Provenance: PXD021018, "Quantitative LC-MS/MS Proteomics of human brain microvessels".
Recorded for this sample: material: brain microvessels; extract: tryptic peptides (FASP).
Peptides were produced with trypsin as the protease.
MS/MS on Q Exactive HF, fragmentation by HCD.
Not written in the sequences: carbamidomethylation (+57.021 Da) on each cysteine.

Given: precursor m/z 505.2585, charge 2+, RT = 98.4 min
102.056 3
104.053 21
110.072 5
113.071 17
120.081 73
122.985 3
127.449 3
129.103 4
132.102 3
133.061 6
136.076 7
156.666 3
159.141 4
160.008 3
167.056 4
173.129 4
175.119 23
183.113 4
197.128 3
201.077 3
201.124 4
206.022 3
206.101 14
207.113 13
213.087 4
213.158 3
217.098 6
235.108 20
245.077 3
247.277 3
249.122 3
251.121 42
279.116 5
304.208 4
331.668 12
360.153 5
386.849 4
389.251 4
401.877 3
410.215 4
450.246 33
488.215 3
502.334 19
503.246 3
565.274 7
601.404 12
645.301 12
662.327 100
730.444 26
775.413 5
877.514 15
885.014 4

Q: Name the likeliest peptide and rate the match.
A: FSIPDFQR
Conf.: 0.99
Lower-ranked matches: none close

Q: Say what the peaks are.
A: 120.081 Imm-F, 173.129 int(SI-CO), 175.119 y1, 183.113 int(SI-H2O), 201.124 int(SI), 207.113 a2, 213.087 int(PD), 217.098 b2-H2O, 235.108 b2, 331.668 y5^2+, 360.153 int(PDF), 450.246 y3, 488.215 int(PDFQ), 565.274 y4, 645.301 y5-NH3, 662.327 y5, 775.413 y6

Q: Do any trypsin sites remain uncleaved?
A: It has none.

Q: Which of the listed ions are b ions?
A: b2.